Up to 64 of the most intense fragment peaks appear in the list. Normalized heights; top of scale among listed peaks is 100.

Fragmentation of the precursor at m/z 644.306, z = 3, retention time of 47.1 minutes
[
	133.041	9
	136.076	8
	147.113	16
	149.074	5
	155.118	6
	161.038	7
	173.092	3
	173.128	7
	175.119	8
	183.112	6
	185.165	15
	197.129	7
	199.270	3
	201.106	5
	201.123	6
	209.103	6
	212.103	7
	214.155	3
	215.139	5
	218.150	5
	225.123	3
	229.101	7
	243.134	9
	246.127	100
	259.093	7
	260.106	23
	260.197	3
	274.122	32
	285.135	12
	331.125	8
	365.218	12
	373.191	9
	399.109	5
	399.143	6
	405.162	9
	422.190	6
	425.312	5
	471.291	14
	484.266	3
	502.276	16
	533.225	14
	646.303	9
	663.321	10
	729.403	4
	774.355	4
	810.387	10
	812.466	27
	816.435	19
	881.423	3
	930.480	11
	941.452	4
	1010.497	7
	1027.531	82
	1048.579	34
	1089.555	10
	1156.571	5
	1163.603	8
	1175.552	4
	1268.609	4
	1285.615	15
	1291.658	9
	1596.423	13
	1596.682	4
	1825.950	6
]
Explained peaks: 147.113 y1 +K, 218.150 y2 +A, 365.218 y3 +F, 183.112 y3²⁺, 502.276 y4 +H, 729.403 y6 +NI, 816.435 y7 +S, 930.480 y8 +N, 1027.531 y9 +P, 1156.571 y10 +E, 1285.615 y11 +E, 274.122 b2 +C(cam)I, 405.162 b3 +M, 533.225 b4 +Q, 646.303 b5 +I, 201.123 y2-NH3, 484.266 y4-H2O, 1010.497 y9-NH3, 133.041 a1, 246.127 a2, 212.103 internal-PN, 215.139 internal-IE-CO, 225.123 internal-IE-H2O, 243.134 internal-IE, 259.093 internal-EE, 260.106 internal-MQ, 285.135 internal-HF, 373.191 internal-IMQ, 663.321 internal-PNSNIH
Rank 1: C(cam)IMQIEEPNSNIHFAK
Confidence in the match: strong
Modifications: carbamidomethylation on C1; Molecular formula: C83H131N23O26S2; Calculated monoisotopic mass: 1929.9077 Da; Intensity explained: 62%; Cleavages seen: 13 of 15; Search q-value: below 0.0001; Protein's organism: Schistosoma mansoni; Precursor neutral mass: 1929.896 Da; Order not shown by the fragments: C1-I2, N11-I12

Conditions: This one is from Schistosoma mansoni. Sample conditions: material: esophageal fragment; time: adult, 45 days after mouse infection. The digestion used trypsin.